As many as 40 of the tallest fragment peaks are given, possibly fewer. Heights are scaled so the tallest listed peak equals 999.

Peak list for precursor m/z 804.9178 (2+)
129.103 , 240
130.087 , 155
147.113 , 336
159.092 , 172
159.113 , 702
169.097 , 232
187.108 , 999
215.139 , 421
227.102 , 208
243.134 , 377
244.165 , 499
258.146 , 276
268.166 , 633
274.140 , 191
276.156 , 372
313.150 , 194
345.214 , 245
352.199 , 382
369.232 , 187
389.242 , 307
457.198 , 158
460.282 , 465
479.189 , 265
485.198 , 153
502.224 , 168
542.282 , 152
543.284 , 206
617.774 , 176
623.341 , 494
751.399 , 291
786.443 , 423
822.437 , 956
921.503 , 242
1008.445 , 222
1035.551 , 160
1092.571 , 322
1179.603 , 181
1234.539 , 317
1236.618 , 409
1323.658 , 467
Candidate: VSVSGSGNVAQYAIEK
P(correct): 99%
Mods: none | Monoisotopic mass: 1607.8155 Da | Explained intensity: 69% | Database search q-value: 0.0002 | Precursor neutral mass: 1607.821 Da | Order taken from the database: V1-S2
Peaks accounted for:
| m/z | ion |
|---|---|
| 129.103 | y1-18 |
| 130.087 | y1-17 |
| 147.113 | y1 |
| 159.113 | a2 |
| 169.097 | b2-18 |
| 187.108 | b2 |
| 215.139 | int(IE-28) |
| 243.134 | int(IE) |
| 258.146 | y2-18 |
| 268.166 | b3-18 |
| 274.140 | int(SVS) |
| 276.156 | y2 |
| 389.242 | y3 |
| 460.282 | y4 |
| 623.341 | y5 |
| 751.399 | y6 |
| 822.437 | y7 |
| 921.503 | y8 |
| 1035.551 | y9 |
| 1092.571 | y10 |
| 1179.603 | y11 |
| 1236.618 | y12 |
| 1323.658 | y13 |

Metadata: Digested with trypsin. Acquired on Q Exactive HF with HCD.